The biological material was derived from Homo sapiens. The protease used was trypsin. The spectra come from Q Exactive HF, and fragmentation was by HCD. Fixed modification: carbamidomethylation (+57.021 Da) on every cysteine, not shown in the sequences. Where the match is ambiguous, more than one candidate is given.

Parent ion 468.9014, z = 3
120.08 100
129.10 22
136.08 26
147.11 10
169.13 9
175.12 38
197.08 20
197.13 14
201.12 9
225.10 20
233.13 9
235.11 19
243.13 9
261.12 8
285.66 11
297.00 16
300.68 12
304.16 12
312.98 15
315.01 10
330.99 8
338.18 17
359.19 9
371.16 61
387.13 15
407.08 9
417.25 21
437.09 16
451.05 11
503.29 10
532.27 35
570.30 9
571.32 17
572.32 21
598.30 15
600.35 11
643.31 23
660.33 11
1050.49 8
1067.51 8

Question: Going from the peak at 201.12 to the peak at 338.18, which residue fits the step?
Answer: That is a gap of 137.06, so it matches histidine (H) (residue mass 137.06).

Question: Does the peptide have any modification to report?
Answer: No modification to report.

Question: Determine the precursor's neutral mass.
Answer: Mass (neutral) 1403.682 Da, computed as (m/z − 1.00728) × 3.

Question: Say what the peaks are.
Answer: 175.12 y1 +R; 304.16 y2 +E; 417.25 y3 +L; 532.27 y4 +D; 660.33 y5 +Q; 1067.51 y8 +PYF; 201.12 b2 +LS; 338.18 b3 +H; 598.30 b5 +PY; 643.31 y5-NH3; 1050.49 y8-NH3; 570.30 a5; 225.10 internal SH; 233.13 internal PY-CO; 243.13 internal LE; 261.12 internal PY; 120.08 F immonium; 136.08 Y immonium

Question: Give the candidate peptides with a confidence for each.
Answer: LSHPYFQDLER
Confidence: 99%

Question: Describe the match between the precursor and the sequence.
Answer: The theoretical value, m/z 468.9017, yields a relative error of -0.7 ppm.

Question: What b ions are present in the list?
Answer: b2, b3 and b5.

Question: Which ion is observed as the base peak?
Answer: For m/z 120.08, the assignment is F immonium: the immonium ion of phenylalanine.